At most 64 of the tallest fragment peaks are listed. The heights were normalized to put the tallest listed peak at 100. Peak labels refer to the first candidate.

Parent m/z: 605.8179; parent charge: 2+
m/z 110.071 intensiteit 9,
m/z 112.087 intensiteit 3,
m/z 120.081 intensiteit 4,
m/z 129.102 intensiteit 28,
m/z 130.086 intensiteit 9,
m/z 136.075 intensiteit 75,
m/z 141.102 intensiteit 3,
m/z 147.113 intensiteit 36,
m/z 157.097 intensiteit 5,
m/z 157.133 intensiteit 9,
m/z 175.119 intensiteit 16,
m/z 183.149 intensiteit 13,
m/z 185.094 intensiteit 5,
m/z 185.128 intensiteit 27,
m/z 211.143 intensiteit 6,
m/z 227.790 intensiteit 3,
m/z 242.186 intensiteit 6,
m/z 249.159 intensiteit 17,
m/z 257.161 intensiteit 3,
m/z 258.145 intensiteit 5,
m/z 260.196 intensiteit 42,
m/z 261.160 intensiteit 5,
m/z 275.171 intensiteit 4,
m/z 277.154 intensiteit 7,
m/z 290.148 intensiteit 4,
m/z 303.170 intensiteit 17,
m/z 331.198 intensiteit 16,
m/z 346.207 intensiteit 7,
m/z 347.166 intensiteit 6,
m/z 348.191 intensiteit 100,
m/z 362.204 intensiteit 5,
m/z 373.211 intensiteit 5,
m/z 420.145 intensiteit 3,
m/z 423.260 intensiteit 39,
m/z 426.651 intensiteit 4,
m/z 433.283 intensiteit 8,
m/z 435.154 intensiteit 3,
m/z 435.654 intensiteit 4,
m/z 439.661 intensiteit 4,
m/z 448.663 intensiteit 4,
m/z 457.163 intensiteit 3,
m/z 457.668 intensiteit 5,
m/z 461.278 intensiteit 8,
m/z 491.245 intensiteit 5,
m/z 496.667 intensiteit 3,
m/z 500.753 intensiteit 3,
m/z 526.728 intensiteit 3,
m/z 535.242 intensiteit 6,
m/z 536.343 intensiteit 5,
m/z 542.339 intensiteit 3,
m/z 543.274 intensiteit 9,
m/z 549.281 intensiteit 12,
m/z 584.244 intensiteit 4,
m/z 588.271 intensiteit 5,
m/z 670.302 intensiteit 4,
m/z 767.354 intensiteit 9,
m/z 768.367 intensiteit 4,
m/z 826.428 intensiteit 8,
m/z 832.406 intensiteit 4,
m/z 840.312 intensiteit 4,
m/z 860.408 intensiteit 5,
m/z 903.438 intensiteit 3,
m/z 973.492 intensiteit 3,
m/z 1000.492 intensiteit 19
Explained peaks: y1 +K 147.11; y3 +PS 331.20; y5 +PD 543.27; y8 +TST 832.41; y9 +A 903.44; y10 +P 1000.49; y10(2+) 500.75; y11(2+) +P 549.28; b2 +LP 211.14; y1-H2O 129.10; y1-NH3 130.09; a2 183.15
Peptide: LPPATSTPDPSK
Match confidence: 99%
Not ruled out: nothing close
Modifications: none | Bond coverage: 7 of 11 | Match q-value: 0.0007 | Order taken from the database: T5-T7, P8-D9, P10-S11

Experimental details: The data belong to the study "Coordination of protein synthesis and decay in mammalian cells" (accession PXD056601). Source organism: Mus musculus. Peptides were generated by digestion with trypsin. Tandem mass spectra were obtained on Orbitrap Exploris 480 by means of HCD fragmentation.